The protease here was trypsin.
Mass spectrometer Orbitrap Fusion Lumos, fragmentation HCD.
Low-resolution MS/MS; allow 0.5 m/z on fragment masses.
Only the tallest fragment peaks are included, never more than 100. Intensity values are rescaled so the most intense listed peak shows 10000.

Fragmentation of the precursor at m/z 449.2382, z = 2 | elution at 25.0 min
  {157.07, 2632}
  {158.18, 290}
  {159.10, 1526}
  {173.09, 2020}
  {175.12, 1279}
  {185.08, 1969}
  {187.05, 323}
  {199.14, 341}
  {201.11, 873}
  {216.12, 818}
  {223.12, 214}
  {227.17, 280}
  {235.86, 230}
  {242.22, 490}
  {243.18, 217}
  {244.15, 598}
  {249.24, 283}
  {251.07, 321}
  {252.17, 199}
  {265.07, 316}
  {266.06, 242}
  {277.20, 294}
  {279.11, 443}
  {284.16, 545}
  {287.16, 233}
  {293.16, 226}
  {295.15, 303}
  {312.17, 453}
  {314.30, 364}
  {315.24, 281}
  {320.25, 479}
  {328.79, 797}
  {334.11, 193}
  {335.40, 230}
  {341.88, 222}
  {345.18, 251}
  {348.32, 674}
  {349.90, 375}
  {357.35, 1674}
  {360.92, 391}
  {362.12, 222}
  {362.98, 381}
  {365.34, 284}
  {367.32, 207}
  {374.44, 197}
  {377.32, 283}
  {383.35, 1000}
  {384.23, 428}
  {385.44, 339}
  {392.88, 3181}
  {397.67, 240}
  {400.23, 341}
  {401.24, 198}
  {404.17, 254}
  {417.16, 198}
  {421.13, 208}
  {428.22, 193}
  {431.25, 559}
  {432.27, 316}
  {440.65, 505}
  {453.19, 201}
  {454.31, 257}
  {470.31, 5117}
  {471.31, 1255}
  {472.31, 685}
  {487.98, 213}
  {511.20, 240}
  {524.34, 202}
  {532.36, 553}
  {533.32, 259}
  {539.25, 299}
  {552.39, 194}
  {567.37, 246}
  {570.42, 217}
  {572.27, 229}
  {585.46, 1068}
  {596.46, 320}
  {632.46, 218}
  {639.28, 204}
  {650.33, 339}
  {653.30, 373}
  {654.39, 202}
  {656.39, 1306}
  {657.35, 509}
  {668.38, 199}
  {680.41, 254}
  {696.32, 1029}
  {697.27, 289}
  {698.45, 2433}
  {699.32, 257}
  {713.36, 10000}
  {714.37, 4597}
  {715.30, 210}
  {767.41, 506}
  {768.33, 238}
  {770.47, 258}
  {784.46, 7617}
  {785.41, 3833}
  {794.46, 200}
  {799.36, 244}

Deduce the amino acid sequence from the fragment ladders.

At charge 2+, a precursor m/z of 449.2382 gives a neutral mass of 896.462 Da.

y series, C-terminal end first, starting from the mass of water plus a proton (19.018):
y1 175.12: +156.10 = R
y2 312.17: +137.05 = H
y3 383.35: +71.18 = A
y4 470.31: +86.96 = S
y5 656.39: +186.08 = W
y6 713.36: +56.97 = G
y7 784.46: +71.10 = A
Taking the last y ion from MH+ leaves 113.01 = L/I

b ladder (N-terminus first), start = proton (1.007):
b2 185.08: +184.07 = possibly A + L/I, or P + S (order not shown)
b3 242.22: +57.14 = G
b4 428.22: +186.00 = W

IAGWSAHR, calculated mass 896.462 Da, is the peptide that was matched. The ladders do not distinguish L from I.

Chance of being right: 99%
Fragment ions: y1-18 or a2 (157.07) | W immonium (159.10) | y1 (175.12) | b2 (185.08) | b3 (242.22) | y2 (312.17) | y6^2 (357.35) | y3 (383.35) | y7^2 (392.88) | b4 (428.22) | y4 (470.31) | y4 M+1 (471.31) | y5 (656.39) | y5 M+1 (657.35) | y6-17 (696.32) | y6-17 M+1 (697.27) | y6 (713.36) | y6 M+1 (714.37) | y7-17 (767.41) | y7-17 M+1 (768.33) | y7 (784.46) | y7 M+1 (785.41)